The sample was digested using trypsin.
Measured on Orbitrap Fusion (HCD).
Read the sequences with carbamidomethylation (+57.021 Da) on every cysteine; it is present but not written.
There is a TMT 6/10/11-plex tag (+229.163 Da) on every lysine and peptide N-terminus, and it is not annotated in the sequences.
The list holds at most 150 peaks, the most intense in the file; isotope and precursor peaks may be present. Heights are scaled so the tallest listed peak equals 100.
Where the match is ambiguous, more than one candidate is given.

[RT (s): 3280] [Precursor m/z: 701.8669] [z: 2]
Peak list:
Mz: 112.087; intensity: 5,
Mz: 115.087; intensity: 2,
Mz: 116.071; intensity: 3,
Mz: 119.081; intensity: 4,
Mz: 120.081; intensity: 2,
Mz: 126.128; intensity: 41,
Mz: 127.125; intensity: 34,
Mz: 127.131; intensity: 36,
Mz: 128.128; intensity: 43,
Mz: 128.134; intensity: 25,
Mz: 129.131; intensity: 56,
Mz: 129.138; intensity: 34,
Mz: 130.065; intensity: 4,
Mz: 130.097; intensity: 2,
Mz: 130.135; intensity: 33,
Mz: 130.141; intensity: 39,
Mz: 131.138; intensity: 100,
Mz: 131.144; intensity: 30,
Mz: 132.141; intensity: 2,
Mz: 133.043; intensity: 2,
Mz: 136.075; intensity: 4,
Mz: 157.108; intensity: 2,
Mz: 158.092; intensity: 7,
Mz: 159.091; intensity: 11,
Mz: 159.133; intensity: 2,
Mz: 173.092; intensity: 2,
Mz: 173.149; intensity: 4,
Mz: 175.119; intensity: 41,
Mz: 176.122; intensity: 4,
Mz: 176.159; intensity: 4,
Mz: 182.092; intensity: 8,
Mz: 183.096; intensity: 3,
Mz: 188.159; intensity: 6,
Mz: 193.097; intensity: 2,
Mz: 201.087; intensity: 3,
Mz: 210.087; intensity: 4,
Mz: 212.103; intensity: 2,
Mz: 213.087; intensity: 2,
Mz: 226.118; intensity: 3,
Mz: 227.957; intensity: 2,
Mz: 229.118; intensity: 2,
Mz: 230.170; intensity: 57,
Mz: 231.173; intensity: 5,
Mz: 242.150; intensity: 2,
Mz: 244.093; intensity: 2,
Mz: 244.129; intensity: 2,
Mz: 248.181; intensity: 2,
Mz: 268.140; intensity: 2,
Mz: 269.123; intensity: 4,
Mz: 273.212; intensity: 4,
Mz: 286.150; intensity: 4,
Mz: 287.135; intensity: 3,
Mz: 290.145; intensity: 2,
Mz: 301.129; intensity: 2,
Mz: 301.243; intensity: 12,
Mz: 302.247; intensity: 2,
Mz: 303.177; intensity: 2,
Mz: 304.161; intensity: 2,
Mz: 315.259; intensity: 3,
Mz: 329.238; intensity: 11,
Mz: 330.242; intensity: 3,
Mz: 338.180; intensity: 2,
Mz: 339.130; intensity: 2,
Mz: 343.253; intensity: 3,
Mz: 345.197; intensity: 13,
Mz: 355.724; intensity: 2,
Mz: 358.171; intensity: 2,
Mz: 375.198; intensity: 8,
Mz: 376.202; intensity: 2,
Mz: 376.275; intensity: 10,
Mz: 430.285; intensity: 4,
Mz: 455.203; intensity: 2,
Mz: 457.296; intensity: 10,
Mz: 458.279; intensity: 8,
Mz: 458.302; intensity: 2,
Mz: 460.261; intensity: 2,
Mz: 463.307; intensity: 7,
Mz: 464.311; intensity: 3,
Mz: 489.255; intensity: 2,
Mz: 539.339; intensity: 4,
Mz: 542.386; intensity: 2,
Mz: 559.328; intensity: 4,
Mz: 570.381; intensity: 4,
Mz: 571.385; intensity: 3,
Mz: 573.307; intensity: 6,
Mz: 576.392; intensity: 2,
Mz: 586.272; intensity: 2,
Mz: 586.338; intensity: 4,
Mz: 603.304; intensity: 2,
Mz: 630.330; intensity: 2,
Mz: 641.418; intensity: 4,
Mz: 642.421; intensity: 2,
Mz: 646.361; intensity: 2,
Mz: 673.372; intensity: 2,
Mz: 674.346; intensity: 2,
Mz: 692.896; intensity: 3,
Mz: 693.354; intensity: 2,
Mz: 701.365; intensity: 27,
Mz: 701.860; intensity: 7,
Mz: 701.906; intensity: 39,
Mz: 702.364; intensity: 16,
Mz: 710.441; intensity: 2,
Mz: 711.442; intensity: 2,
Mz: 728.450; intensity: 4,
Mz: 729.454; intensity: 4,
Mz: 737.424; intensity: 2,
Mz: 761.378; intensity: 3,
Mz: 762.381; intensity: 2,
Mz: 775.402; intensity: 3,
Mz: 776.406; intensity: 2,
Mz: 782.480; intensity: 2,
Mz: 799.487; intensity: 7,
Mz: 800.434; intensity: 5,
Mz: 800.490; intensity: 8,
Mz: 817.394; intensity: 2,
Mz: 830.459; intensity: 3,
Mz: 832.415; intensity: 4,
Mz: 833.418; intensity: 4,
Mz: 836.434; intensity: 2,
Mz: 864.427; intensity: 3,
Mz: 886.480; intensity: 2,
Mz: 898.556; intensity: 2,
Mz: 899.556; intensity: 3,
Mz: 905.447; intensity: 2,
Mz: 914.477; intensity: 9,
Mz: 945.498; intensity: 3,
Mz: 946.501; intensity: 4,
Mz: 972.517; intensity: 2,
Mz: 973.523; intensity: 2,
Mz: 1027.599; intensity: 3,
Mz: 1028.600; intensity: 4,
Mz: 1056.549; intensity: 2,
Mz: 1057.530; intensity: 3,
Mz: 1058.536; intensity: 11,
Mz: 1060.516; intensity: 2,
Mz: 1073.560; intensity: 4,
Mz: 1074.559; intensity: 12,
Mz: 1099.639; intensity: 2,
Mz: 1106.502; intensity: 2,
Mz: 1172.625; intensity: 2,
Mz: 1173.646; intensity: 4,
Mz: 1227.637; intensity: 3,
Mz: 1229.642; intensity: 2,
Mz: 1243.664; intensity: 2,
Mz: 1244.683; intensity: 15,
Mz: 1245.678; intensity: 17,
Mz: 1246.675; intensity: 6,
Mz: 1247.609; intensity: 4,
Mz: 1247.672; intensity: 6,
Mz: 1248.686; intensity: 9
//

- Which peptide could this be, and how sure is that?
  DIQDVNWQR (99%)

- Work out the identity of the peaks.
  - 175.119: y1
- 303.177: y2
- 489.255: y3
- 603.304: y4
- 817.394: y6
- 1058.536: y8
- 345.197: b1
- 458.279: b2
- 586.338: b3
- 800.434: b5
- 914.477: b6
- 157.108: y1-H2O
- 158.092: y1-NH3
- 286.150: y2-NH3
- 586.272: y4-NH3
- 430.285: a2
- 886.480: a6
- 693.354: prec-NH3++
- 112.087: immonium R-NH3
- 159.091: immonium W
- 230.170: cleaved tag
- 126.128: reporter
- 127.125: reporter
- 127.131: reporter
- 128.128: reporter
- 128.134: reporter
- 129.131: reporter
- 129.138: reporter
- 130.135: reporter
- 130.141: reporter
- 131.138: reporter
- 131.144: reporter
- 132.141: reporter 13C
- 176.122: y1 13C
- 231.173: cleaved tag 13C

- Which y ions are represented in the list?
  y1, y2, y3, y4, y6 and y8.